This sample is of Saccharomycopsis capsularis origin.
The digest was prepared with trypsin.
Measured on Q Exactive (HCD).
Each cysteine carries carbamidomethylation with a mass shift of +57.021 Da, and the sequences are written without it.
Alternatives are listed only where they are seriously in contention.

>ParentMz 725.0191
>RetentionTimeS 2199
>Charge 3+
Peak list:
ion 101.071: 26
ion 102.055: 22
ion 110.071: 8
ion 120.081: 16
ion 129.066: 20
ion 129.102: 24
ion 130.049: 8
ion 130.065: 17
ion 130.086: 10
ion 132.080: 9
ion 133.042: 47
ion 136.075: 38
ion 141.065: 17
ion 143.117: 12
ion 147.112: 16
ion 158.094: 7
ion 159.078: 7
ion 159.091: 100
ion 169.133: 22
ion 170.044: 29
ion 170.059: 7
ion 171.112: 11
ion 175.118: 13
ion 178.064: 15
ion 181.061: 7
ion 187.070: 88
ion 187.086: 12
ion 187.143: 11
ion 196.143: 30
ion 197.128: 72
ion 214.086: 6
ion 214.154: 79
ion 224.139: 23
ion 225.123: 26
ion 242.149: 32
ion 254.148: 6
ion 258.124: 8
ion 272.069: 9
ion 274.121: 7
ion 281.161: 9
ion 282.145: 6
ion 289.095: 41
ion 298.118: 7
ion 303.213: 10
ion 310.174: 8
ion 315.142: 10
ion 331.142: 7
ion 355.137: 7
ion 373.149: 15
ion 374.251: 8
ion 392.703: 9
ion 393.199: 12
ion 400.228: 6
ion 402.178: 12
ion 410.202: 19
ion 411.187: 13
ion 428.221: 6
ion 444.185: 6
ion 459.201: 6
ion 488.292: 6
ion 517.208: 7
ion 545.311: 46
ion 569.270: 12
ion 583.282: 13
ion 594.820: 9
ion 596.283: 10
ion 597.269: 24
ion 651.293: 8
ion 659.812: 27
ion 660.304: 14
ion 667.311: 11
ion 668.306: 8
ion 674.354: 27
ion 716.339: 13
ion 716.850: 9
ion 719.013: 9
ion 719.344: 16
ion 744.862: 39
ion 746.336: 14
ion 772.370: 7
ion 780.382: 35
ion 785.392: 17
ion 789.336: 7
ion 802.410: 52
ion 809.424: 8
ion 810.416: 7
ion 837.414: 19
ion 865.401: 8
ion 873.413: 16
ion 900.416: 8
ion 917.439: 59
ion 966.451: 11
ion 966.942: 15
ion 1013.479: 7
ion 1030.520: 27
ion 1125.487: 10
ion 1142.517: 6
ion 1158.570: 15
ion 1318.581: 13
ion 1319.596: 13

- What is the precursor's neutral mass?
  Taking the proton mass 1.00728 off the m/z and then multiplying by 3 gives 2172.035 Da.

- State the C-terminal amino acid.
  Residue: lysine (K).

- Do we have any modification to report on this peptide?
  None to report.

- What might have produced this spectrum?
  {"QLGEWAGLCQLDQEGNARK": "firm"}

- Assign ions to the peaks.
  y1	147.112
y2	303.213
y3	374.251
y4	488.292
y5	545.311
y6	674.354
y7	802.410
y8	917.439
y9	1030.520
y10	1158.570
y11 2+	659.812
y13 2+	744.862
y14 2+	780.382
y15 2+	873.413
y17 2+	966.451
b2	242.149
y1-H2O	129.102
y1-NH3	130.086
y7-NH3	785.392
y7-H2O 2+	392.703
y7-NH3 2+	393.199
y8-NH3	900.416
y11-NH3 2+	651.293
b2-H2O	224.139
b2-NH3	225.123
b3-H2O	281.161
b3-NH3	282.145
b4-H2O	410.202
b4-NH3	411.187
b5-H2O	596.283
b5-NH3	597.269
b6-H2O	667.311
b6-NH3	668.306
b8-H2O	837.414
a1	101.071
a2	214.154
parent-H2O 3+	719.013
parent-NH3 3+	719.344
internal AG	129.066
internal LG-CO	143.117
internal GE-CO	159.078
internal LG	171.112
internal GE	187.070
internal WA	258.124
internal LC	274.121
internal CQ	289.095
internal WAG	315.142
internal GLC	331.142
internal GEW-H2O	355.137
internal GEW	373.149
internal LCQ	402.178
internal GEWA	444.185
internal GLCQ	459.201
internal CQLD	517.208
Imm-E	102.055
Imm-C(cam)	133.042
Imm-W	159.091

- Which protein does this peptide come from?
  40S ribosomal protein S12 (DASC09_016530, A0AAV5QHS4, Saccharomycopsis crataegensis), residues 96 to 114.

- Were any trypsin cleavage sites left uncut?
  1, after R18.

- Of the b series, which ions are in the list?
  b2.

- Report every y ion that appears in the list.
  y1, y2, y3, y4, y5, y6, y7, y8, y9, y10, y11, y13, y14, y15 and y17.